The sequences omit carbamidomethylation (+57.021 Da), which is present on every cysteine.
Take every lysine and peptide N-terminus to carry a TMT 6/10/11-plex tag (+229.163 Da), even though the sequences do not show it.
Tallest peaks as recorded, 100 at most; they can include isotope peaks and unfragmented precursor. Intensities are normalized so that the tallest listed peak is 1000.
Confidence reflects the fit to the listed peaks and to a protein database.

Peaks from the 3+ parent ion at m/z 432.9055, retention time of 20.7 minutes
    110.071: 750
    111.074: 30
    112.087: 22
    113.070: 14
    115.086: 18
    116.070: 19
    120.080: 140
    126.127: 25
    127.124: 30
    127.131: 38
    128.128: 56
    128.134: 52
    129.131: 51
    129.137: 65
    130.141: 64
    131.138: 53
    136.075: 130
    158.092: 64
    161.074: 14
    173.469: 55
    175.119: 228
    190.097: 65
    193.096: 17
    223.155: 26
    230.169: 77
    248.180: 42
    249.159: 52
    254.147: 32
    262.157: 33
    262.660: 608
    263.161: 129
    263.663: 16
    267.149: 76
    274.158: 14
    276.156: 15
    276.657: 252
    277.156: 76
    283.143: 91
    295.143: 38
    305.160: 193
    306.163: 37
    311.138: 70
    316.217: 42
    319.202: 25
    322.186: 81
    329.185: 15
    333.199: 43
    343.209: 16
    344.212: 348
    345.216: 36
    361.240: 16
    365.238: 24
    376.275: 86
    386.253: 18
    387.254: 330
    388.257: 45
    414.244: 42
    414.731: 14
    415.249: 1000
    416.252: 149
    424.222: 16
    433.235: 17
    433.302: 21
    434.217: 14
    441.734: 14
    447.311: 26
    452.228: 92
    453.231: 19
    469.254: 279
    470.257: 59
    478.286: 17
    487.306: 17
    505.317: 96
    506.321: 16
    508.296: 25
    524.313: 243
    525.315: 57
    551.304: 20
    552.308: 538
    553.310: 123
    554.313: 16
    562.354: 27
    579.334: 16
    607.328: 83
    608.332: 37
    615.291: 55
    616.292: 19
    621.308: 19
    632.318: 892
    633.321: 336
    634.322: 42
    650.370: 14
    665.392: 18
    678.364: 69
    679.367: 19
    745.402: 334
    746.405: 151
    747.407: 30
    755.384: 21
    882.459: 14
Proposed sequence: NAHIYFFR [very strong]
Calculated monoisotopic mass: 1295.6978 Da; Matched intensity: 81%; Species: Chaetomium thermophilum; Precursor neutral mass: 1295.695 Da; Stretches of unproven order: none
Fragment annotation: 175.12: y1+, 322.19: y2+, 469.25: y3+, 632.32: y4+, 745.40: y5+, 882.46: y6+, 441.73: y6++, 344.21: b1+, 415.25: b2+, 552.31: b3+, 276.66: b3++, 665.39: b4+, 333.20: b4++, 414.73: b5++, 158.09: y1-NH3+, 305.16: y2-NH3+, 452.23: y3-NH3+, 615.29: y4-NH3+, 316.22: a1+, 387.25: a2+, 524.31: a3+, 249.16: internal-IY-CO, 267.15: internal-FF-CO, 277.16: internal-IY, 283.14: internal-YF-CO, 295.14: internal-FF, 311.14: internal-YF, 424.22: internal-IYF, 110.07: imm. H, 112.09: imm. R-NH3, 120.08: imm. F, 136.08: imm. Y, 230.17: intact tag, 126.13: reporter ion, 127.12: reporter ion, 127.13: reporter ion, 128.13: reporter ion, 128.13: reporter ion, 129.13: reporter ion, 129.14: reporter ion, 130.14: reporter ion, 131.14: reporter ion, 111.07: imm. H isotope, 306.16: y2-NH3+ isotope, 345.22: b1+ isotope, 388.26: a2+ isotope, 416.25: b2+ isotope, 453.23: y3-NH3+ isotope, 470.26: y3+ isotope, 525.32: a3+ isotope, 553.31: b3+ isotope, 554.31: b3+ 2nd isotope, 616.29: y4-NH3+ isotope, 633.32: y4+ isotope, 634.32: y4+ 2nd isotope, 746.41: y5+ isotope, 747.41: y5+ 2nd isotope

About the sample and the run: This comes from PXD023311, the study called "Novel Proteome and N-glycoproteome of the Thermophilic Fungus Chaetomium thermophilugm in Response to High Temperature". The sample comes from Thermochaetoides thermophila. The study asks how the thermophilic fungus Chaetomium thermophilum adapts to high temperature. Mycelia grown for 3 days at the minimum, optimum and maximum growth temperatures (30, 50 and 55 °C) were compared by TMT-labelled quantitative proteomics and HILIC-enriched N-glycoproteomics. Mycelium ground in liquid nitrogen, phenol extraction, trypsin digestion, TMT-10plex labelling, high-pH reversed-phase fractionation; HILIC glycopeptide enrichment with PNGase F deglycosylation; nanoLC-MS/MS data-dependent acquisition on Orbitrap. Sample details: strain: CGMCC 3.17990; material: mycelium; medium: CCM medium; time: 3 days growth; temperature: 30, 50 and 55 °C mixed in one TMT set; fraction: 16. The protein sample was treated with trypsin for digestion. The instrument in this experiment was Q Exactive Plus; ions were fragmented by HCD.